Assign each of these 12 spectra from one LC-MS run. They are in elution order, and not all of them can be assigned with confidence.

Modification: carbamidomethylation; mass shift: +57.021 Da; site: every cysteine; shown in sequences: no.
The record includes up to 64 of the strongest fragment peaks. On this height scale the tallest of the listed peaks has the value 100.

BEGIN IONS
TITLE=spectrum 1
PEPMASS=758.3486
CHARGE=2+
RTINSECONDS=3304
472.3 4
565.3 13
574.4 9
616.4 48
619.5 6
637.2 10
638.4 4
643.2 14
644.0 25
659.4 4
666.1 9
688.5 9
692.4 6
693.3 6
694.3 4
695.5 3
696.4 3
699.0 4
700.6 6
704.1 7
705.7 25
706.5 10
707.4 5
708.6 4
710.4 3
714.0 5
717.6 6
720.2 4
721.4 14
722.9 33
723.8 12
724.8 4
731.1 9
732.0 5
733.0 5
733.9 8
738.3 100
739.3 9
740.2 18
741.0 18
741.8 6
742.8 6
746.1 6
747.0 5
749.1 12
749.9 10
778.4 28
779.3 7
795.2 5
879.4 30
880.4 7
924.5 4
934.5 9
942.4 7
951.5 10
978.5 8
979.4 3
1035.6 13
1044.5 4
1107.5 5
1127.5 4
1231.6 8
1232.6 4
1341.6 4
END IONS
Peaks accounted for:
* 574.4 = y5
* 637.2 = b6
* 638.4 = b6 isotope
* 710.4 = a7
* 720.2 = b7-H2O
* 721.4 = y6
* 738.3 = b7
* 739.3 = b7 isotope
* 749.1 = prec-H2O++
* 778.4 = y7
* 779.3 = y7 isotope
* 879.4 = y8
* 880.4 = y8 isotope
* 942.4 = b9
* 978.5 = y9
* 979.4 = y9 isotope
* 1107.5 = y10
* 1127.5 = b11
* 1341.6 = b13
Best candidate: GGYMEVTGFNADVR
Reliability: almost certain, 99%
PTMs: none
Molecular formula: C65H98N18O22S
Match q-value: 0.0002

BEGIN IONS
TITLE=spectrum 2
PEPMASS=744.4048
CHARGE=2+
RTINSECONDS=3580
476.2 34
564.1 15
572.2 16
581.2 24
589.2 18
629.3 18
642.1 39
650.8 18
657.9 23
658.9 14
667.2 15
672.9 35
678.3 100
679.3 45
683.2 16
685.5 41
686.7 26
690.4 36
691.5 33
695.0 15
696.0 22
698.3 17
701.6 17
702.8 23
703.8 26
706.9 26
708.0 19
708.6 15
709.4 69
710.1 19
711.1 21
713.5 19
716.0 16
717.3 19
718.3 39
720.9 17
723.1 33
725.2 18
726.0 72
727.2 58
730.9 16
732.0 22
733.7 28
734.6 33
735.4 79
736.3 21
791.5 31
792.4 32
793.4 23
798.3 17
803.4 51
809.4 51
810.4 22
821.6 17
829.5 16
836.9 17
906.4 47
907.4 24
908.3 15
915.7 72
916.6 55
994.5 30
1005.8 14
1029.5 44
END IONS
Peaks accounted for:
* 476.2 = y4
* 572.2 = b5
* 589.2 = y5
* 685.5 = b6
* 690.4 = y6
* 735.4 = prec-H2O++
* 803.4 = y7
* 916.6 = y8
* 994.5 = b9-H2O
Best candidate: IDQSQILTLDSVR
Reliability: highly likely, 90%
PTMs: none
Molecular formula: C63H110N18O23
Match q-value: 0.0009

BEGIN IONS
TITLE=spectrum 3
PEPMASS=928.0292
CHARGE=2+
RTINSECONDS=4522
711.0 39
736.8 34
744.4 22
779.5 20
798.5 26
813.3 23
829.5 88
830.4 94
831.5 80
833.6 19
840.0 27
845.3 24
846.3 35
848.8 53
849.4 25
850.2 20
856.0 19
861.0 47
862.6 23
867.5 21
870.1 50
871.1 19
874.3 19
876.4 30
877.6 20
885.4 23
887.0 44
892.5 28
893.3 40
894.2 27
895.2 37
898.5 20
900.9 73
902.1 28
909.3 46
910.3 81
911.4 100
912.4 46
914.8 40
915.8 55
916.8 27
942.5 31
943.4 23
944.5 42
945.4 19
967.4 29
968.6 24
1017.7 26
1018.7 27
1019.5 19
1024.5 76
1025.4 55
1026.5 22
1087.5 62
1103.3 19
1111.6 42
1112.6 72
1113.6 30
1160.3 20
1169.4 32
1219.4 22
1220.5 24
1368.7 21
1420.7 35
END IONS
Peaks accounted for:
* 744.4 = y7
* 779.5 = y15++
* 911.4 = b9
* 912.4 = b9 isotope
* 944.5 = y9
* 945.4 = y9 isotope
* 1024.5 = b10
* 1025.4 = b10 isotope
* 1111.6 = b11
Best candidate: LLATEGNLVLSNLGLAEK
Reliability: highly likely, 90%
PTMs: none
Molecular formula: C82H143N21O27
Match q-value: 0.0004

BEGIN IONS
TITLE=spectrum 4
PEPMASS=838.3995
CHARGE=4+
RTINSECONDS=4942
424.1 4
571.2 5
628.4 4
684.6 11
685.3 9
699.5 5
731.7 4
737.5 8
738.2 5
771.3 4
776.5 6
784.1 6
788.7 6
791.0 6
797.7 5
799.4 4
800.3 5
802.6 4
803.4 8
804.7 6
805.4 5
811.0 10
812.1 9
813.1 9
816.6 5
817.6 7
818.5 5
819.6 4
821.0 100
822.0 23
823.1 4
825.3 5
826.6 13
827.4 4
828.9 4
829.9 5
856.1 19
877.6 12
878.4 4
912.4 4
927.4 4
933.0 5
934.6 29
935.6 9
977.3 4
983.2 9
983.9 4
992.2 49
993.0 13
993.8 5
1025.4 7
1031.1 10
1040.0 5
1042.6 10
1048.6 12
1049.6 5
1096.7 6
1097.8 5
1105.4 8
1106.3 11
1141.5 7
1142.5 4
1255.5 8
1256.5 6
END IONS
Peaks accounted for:
* 424.1 = b3
* 821.0 = y15++
* 856.1 = b15++
* 877.6 = y16++
* 927.4 = b8
* 934.6 = y17++
* 992.2 = y18++
* 1031.1 = y28+++
* 1042.6 = b9
* 1048.6 = y19++
* 1141.5 = b10
* 1142.5 = b10 isotope
* 1255.5 = b11
* 1256.5 = b11 isotope
Best candidate: FLYLM[Oxidation]GADDVNLDNLPADAFVVYQGHHGDK
Reliability: highly likely, 90%
PTMs: oxidation on M5
Molecular formula: C151H220N38O47S
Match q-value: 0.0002

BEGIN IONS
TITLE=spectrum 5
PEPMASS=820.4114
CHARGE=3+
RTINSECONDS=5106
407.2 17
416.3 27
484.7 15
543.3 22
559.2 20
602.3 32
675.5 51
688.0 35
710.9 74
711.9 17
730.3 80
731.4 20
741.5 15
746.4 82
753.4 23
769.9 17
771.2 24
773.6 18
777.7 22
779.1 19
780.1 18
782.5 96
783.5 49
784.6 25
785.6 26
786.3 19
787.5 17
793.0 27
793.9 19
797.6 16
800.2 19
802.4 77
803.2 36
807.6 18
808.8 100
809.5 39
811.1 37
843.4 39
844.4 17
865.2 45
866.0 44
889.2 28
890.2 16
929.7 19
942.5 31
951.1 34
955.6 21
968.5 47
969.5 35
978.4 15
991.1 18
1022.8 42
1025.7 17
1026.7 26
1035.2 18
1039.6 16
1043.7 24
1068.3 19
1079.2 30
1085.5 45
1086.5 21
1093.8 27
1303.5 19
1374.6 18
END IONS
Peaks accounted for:
* 416.3 = y3
* 543.3 = y9++ or b10++
* 559.2 = b5
* 602.3 = y5
* 688.0 = y12++ or b13++
* 730.3 = y6
* 731.4 = y6 isotope
* 786.3 = y14++
* 802.4 = b7
* 803.2 = b7 isotope
* 808.8 = b15++
* 843.4 = y7
* 844.4 = y7 isotope
* 865.2 = b16++
* 889.2 = b8
* 890.2 = b8 isotope
* 929.7 = b17++
* 951.1 = y17++
* 1022.8 = b19++
* 1079.2 = b20++
* 1085.5 = y9
* 1086.5 = y9 isotope
* 1093.8 = y20++
* 1303.5 = b12
* 1374.6 = b13 or y12
Best candidate: CLVGEGWSPVFAANQIQDALQR
Reliability: almost certain, 99%
PTMs: only the fixed ones
Molecular formula: C108H167N31O33S
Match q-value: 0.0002

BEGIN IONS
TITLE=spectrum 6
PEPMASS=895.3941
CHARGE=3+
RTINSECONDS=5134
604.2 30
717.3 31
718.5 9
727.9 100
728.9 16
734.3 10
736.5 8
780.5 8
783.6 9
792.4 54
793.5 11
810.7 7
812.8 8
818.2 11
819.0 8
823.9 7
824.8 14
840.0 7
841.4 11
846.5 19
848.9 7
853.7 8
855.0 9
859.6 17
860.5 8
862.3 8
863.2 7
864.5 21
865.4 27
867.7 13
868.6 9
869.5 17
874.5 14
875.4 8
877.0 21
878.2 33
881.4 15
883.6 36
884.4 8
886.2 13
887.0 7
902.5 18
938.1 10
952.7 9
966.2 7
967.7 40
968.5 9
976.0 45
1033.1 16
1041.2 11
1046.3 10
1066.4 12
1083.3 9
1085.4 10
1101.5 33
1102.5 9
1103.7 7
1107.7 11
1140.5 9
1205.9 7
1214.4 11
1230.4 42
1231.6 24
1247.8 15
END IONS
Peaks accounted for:
* 604.2 = y5
* 717.3 = y6
* 718.5 = y6 isotope
* 727.9 = y12++
* 734.3 = b7
* 792.4 = y13++
* 864.5 = y7
* 867.7 = b15++
* 881.4 = b8
* 902.5 = y15++
* 976.0 = y16++
* 1041.2 = b18++
* 1066.4 = y9
* 1083.3 = y18++
* 1101.5 = b10
* 1102.5 = b10 isotope
* 1230.4 = b11
Best candidate: IGMAFDVM[Oxidation]GYEPYQDSFLDDQAR
Reliability: more likely than not, 75%
Other candidates: IGM[Oxidation]AFDVMGYEPYQDSFLDDQAR [less likely, 15%]
Too few site-determining ions to place the modification firmly.

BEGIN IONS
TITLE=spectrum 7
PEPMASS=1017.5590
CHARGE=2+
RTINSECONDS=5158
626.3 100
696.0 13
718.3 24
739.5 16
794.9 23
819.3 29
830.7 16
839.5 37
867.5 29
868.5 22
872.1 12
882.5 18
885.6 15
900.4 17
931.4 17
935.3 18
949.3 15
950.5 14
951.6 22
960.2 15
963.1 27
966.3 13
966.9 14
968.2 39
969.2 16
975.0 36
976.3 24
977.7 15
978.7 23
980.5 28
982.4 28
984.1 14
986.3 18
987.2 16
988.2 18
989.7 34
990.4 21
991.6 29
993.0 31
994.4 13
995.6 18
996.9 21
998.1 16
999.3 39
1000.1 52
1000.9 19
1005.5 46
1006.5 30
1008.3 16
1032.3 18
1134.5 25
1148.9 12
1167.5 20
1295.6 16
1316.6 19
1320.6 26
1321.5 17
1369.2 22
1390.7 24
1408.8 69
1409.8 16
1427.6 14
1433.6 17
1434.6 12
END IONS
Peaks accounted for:
* 626.3 = y6
* 739.5 = y7
* 839.5 = y17++
* 867.5 = y9
* 960.2 = y20++
* 980.5 = y10
* 1167.5 = b12
* 1295.6 = b14
* 1390.7 = b15-H2O
* 1408.8 = b15
* 1409.8 = b15 isotope
Best candidate: DGLAPASLDTILGALPPPTSK
Reliability: highly likely, 90%
PTMs: none
Molecular formula: C91H152N22O30
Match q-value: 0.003

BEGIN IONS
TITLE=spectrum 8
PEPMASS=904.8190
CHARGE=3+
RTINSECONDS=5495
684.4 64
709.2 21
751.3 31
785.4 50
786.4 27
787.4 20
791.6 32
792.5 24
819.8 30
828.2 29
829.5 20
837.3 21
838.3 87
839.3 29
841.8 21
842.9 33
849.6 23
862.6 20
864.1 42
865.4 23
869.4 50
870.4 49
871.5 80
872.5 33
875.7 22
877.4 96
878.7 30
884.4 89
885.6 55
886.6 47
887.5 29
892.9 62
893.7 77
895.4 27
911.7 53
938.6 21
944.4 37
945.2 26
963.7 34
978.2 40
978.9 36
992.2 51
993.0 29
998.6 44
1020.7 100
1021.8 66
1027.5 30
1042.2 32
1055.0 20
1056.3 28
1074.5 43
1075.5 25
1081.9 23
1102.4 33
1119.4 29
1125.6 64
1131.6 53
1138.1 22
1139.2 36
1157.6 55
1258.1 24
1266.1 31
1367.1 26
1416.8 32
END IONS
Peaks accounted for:
* 751.3 = y7
* 791.6 = b17++
* 819.8 = b18++
* 1074.5 = y10
* 1075.5 = y10 isotope
* 1131.6 = y11
Best candidate: TAIGVLGDLADTLGVNAGPLINQSTSSK
Reliability: about even, 60%

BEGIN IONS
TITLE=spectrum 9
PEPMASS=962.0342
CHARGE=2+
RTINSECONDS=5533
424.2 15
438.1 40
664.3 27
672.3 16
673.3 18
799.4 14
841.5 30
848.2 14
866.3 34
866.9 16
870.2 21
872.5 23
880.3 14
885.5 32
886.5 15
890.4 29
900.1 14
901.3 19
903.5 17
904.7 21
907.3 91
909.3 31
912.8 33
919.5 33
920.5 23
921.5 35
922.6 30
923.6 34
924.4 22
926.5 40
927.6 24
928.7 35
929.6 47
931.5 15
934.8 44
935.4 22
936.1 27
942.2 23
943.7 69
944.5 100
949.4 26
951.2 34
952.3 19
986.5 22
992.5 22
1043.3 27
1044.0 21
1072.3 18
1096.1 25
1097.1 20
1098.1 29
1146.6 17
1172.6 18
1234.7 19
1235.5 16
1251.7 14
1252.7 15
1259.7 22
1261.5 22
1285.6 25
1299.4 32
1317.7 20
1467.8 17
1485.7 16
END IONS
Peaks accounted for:
* 438.1 = y4
* 1172.6 = b13
* 1234.7 = y12-H2O
* 1235.5 = y12-H2O isotope
* 1252.7 = y12
* 1285.6 = b14
* 1467.8 = b16-H2O
* 1485.7 = b16
Best candidate: LGGTASLADLMAALSLPPPK
Reliability: highly likely, 90%
PTMs: none
Molecular formula: C86H147N21O26S
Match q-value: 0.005

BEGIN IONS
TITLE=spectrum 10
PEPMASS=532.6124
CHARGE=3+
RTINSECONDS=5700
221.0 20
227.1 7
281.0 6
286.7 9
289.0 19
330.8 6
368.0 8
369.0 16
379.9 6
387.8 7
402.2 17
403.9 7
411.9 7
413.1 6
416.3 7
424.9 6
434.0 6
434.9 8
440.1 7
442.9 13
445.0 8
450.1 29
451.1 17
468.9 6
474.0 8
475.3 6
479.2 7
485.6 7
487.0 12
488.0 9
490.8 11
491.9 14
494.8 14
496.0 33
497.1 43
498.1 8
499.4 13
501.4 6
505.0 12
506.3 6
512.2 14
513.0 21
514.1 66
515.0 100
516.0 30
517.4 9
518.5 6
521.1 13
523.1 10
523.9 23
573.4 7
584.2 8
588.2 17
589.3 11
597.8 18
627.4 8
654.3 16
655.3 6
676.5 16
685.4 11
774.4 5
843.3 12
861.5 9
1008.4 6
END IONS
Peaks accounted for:
* 227.1 = b2
* 289.0 = y2
* 387.8 = b7++
* 402.2 = y3
* 411.9 = y6++
* 496.0 = b9-H2O++
* 505.0 = b9++
* 588.2 = y4
* 597.8 = b10++
* 627.4 = b6
* 654.3 = b11++
* 685.4 = y11++
* 774.4 = b7
* 843.3 = b8-H2O
* 861.5 = b8
* 1008.4 = b9
Best candidate: LLADDVFSFWLNR
Reliability: highly likely, 90%
PTMs: none
Molecular formula: C76H110N18O20
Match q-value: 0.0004

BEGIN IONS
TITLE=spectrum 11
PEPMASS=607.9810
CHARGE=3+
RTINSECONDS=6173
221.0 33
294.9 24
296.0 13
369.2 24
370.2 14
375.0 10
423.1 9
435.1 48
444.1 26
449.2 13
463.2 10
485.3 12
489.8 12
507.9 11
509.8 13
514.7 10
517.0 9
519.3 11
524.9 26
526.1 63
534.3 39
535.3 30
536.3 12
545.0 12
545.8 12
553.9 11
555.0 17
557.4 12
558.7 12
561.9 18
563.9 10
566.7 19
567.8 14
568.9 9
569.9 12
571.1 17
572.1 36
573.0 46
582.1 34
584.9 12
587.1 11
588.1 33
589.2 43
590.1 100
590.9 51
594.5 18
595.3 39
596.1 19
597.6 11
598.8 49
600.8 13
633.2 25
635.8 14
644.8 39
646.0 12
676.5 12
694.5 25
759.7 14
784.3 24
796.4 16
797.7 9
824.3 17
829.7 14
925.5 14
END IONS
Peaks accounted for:
* 435.1 = y3
* 449.2 = b8++
* 463.2 = y7++
* 534.3 = y4
* 595.3 = b10++
* 633.2 = y5
* 644.8 = b11++
* 694.5 = b12++
* 784.3 = b7
* 796.4 = y6
* 797.7 = y13++
* 824.3 = b14++
* 925.5 = y7
Best candidate: LDEAIEILEYVVEMR
Reliability: highly likely, 90%
PTMs: none
Molecular formula: C81H132N18O27S
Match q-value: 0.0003

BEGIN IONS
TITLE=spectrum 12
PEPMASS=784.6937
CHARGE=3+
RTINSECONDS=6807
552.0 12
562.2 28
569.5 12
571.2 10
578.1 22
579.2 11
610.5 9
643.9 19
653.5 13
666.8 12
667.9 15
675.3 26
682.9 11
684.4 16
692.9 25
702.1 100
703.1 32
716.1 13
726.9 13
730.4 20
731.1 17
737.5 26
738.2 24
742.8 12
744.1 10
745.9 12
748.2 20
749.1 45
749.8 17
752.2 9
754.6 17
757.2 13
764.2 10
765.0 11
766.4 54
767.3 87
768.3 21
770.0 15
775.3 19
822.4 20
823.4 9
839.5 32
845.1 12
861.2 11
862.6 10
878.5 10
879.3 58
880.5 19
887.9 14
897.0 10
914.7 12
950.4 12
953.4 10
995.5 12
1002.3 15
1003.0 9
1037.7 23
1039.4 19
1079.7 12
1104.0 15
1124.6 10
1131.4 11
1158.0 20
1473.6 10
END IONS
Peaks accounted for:
* 562.2 = y5
* 578.1 = b5
* 579.2 = b5 isotope
* 675.3 = y6
* 692.9 = b13-H2O++
* 702.1 = b13++
* 737.5 = b14++
* 822.4 = y7
* 823.4 = y7 isotope
* 839.5 = b16++
* 879.3 = y8
* 887.9 = y17++
* 950.4 = y9
* 1037.7 = y20++
* 1131.4 = b10
* 1473.6 = b14
Best candidate: DYADLTAYFAEAAAGFLNDADK
Reliability: highly likely, 90%
PTMs: none
Molecular formula: C106H150N24O37
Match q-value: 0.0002

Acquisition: Proteolysis: trypsin. Fragmentation method: CID. Fragment tolerance: 0.5 m/z.